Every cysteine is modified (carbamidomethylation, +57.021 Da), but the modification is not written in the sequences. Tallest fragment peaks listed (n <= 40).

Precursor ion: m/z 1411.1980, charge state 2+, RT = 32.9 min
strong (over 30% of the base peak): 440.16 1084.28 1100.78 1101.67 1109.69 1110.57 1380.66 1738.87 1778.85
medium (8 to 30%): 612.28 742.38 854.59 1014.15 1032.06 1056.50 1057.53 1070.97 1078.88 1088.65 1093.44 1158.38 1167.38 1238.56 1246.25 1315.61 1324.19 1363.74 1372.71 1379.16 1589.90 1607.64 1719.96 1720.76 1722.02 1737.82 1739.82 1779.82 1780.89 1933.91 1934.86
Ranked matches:
1) SGQSEDRQPVPGQQMTLKIEGDHGAR	high
Modifications: none
Molecular formula: C115H189N39O42S
Theoretical neutral mass: 2820.3573 Da
Error: +8.6 ppm
Share of listed intensity explained: 46%
Protein match: Complement C3 (C3, P01024)
Species: Homo sapiens
Observed mass: 2820.381 Da
Peak labels:
440.16 y4
612.28 y6
854.59 y8
1737.82 y16
1933.91 y18
1109.69 y20^2
1167.38 y21^2
1084.28 b10
1238.56 b12
1324.19 b25^2
1100.78 y20-H2O^2
742.38 b7-H2O
1607.64 b15-H2O
1056.50 a10

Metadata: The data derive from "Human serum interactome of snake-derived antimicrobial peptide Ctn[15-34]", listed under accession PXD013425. The sample was sourced from Homo sapiens. Digestion: trypsin. How were the spectra acquired? On LTQ Orbitrap Velos, using CID. Fragment m/z values are accurate only to about 0.5.